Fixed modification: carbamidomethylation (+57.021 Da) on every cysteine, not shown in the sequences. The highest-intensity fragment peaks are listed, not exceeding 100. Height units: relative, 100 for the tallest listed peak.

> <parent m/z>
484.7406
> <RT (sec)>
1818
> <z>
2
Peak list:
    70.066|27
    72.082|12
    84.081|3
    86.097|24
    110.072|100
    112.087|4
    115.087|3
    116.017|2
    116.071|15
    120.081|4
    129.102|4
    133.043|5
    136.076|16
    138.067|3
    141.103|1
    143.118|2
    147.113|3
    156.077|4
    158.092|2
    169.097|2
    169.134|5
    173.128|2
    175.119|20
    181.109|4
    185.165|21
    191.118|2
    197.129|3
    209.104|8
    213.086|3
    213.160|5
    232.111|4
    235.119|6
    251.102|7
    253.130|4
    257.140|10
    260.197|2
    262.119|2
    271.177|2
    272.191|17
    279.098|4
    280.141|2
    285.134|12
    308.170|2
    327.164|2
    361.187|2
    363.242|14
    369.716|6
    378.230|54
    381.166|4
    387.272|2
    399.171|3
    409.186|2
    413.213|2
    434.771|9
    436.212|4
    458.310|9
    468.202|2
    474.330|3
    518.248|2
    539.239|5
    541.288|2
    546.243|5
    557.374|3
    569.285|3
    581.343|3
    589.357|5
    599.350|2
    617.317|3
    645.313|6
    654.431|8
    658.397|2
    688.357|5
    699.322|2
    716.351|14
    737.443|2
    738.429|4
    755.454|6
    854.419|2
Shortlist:
* HFNFVAHP (99%)
Modifications: none
Elemental formula: C47H61N13O10
Error: +0.2 ppm
Share of listed intensity explained: 41%
Cleavages seen: 5 of 7
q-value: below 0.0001
Protein match: Methyltransferase FkbM domain-containing protein (FRAAL6433, Q0RBX4)
Location: 225-232
Measured neutral mass: 967.467 Da
Residues the ladder does not order: H1-F2, N3-F4
Fragment matches: 110.07 -> Imm-H | 70.07 -> Imm-P | 116.07 -> y1 | 716.35 -> b6 | 72.08 -> Imm-V | 285.13 -> b2 | 257.14 -> a2 | 235.12 -> y2-H2O | 645.31 -> b5 | 688.36 -> a6 | 546.24 -> b4 | 253.13 -> y2 | 381.17 -> b3-H2O | 120.08 -> Imm-F | 617.32 -> a5 | 361.19 -> internal-NFV | 699.32 -> b6-NH3 | 518.25 -> a4 | 409.19 -> internal-FNF | 308.17 -> internal-VAH

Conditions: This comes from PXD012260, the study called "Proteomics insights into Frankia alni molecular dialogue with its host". The sample comes from Frankia alni ACN14a. Recorded for this sample: strain: ACN14a. Protease used: trypsin. Note that the instrument was Q Exactive.